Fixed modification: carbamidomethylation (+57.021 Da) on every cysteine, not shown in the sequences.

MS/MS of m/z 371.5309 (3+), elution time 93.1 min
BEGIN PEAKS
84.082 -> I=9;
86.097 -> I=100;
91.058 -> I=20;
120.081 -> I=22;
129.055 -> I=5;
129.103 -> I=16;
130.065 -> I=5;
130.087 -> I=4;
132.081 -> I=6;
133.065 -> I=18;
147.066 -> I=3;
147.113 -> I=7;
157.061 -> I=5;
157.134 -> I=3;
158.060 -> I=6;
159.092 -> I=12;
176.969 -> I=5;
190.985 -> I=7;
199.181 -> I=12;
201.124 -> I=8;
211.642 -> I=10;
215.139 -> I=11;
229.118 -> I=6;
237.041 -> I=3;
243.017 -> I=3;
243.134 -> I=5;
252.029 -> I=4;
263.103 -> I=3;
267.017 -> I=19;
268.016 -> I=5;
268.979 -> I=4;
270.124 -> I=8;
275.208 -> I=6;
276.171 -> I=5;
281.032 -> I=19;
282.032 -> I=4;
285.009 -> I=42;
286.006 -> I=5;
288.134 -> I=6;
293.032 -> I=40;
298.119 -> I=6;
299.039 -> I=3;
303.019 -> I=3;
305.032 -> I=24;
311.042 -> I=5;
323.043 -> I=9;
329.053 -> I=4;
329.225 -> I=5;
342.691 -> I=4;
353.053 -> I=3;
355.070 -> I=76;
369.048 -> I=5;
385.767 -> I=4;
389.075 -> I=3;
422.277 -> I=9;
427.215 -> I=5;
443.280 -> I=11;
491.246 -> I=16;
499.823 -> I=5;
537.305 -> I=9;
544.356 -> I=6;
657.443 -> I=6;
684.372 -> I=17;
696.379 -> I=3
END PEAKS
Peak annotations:
147.113 → y1+
275.208 → y2+
422.277 → y3+
211.642 → y3++
537.305 → y4+
684.372 → y5+
342.691 → y5++
243.134 → b2+
129.103 → y1-H2O+
130.087 → y1-NH3+
427.215 → y6-NH3++
491.246 → y7-H2O++
215.139 → a2+
84.082 → imm. K-NH3
86.097 → imm. L/I
120.081 → imm. F
159.092 → imm. W
Sequence: IEWFDFKK
Confidence in the match: almost certain
Other candidates: n/a
Mods: none
Formula: C56H77N11O13
Theoretical neutral mass: 1111.5702 Da
Precursor mass error: +0.6 ppm
Bonds covered: 6 of 7
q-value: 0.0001
Precursor neutral mass: 1111.571 Da

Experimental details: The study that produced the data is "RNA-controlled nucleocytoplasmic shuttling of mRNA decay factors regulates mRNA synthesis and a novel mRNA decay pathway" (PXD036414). This one is from Saccharomyces cerevisiae. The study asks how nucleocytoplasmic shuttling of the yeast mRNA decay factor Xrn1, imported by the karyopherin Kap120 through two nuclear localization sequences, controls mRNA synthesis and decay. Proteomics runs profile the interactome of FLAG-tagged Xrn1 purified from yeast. FLAG-tagged Xrn1 interactome affinity purified from yeast, separated by SDS-PAGE, in-gel trypsin digestion, LC-MS/MS on Q Exactive. Proteins were digested with trypsin. Acquisition details: instrument Q Exactive, fragmentation HCD.